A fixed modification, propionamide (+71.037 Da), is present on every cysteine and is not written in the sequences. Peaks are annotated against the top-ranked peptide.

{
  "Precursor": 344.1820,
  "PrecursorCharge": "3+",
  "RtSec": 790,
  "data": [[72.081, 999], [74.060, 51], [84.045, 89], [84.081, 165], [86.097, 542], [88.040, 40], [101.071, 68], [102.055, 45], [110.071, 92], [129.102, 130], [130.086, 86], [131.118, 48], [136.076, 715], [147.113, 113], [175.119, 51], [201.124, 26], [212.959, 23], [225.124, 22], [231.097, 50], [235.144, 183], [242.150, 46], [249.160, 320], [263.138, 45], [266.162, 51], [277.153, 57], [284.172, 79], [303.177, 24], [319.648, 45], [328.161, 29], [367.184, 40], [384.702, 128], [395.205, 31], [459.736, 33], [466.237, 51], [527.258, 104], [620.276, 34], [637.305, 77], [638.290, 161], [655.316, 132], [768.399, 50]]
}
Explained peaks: 147.113: y1; 74.060: y1++; 284.172: y2; 527.258: y4; 655.316: y5; 328.161: y5++; 768.399: y6; 384.702: y6++; 466.237: y7++; 263.138: b2; 129.102: y1-H2O; 130.086: y1-NH3; 266.162: y2-H2O; 395.205: y3-H2O; 637.305: y5-H2O; 638.290: y5-NH3; 319.648: y5-NH3++; 235.144: a2; 242.150: int(LQ); 249.160: int(YL-CO); 277.153: int(YL); 72.081: Imm-V; 84.045: Imm-E-H2O; 84.081: Imm-K-NH3; 86.097: Imm-L/I; 101.071: Imm-Q; 102.055: Imm-E; 110.071: Imm-H; 136.076: Imm-Y
Peptide: VYLQNEHK
Reliability: 0.99
Modifications: none
Molecular formula: C46H71N13O14
Calculated mass: 1029.5243 Da
Bond coverage: 6 of 7
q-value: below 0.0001
Source protein: Leucine-rich PPR motif-containing protein, mitochondrial (LRPPRC, A0AAA9SR44)
Protein positions: 172-179
Species: Bos taurus
Measured neutral mass: 1029.524 Da
Order not fixed by the main ion series: N5-E6

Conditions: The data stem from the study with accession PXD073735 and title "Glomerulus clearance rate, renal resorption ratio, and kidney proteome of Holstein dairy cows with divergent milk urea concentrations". Sample organism: Bos taurus. The study asks why Holstein dairy cows with high milk urea concentrations have lower renal clearance of urea, uric acid and creatinine. It compares renal clearance and the kidney cortex and medulla proteome of 9 high-milk-urea cows with 9 low-milk-urea cows kept on the same diet. Sample details: strain: German Holstein; material: kidney cortex and medulla; medium: total mixed ration, 15% crude protein. Digestion of the proteins employed trypsin. Source instrument: Q Exactive HF.